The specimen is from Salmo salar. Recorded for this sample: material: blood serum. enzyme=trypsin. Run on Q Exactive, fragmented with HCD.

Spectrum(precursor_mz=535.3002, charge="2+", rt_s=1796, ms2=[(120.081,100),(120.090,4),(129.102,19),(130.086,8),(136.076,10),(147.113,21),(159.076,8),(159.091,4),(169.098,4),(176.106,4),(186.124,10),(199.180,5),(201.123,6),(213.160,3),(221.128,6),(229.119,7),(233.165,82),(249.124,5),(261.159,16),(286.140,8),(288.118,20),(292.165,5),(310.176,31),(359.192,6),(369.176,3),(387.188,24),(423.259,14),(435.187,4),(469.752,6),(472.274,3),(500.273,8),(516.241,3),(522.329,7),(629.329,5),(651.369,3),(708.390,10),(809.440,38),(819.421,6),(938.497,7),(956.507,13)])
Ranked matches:
1) IFTGEVIYK, 99%
Modified residues: none
Molecular formula: C52H80N10O14
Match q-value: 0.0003
Measured neutral mass: 1068.586 Da
Interpreted peaks: 147.11 [y1], 310.18 [y2], 423.26 [y3], 522.33 [y4], 651.37 [y5], 708.39 [y6], 809.44 [y7], 956.51 [y8], 261.16 [b2], 129.10 [y1-H2O], 130.09 [y1-NH3], 292.17 [y2-H2O], 938.50 [y8-H2O], 469.75 [y8-H2O++], 629.33 [b6-H2O], 233.17 [a2], 159.08 [int. TG], 201.12 [int. EV-CO], 213.16 [int. VI], 221.13 [int. FT-CO], 229.12 [int. EV], 249.12 [int. FT], 286.14 [int. GEV], 288.12 [int. TGE], 387.19 [int. TGEV], 435.19 [int. FTGE], 120.08 [immonium F], 136.08 [immonium Y]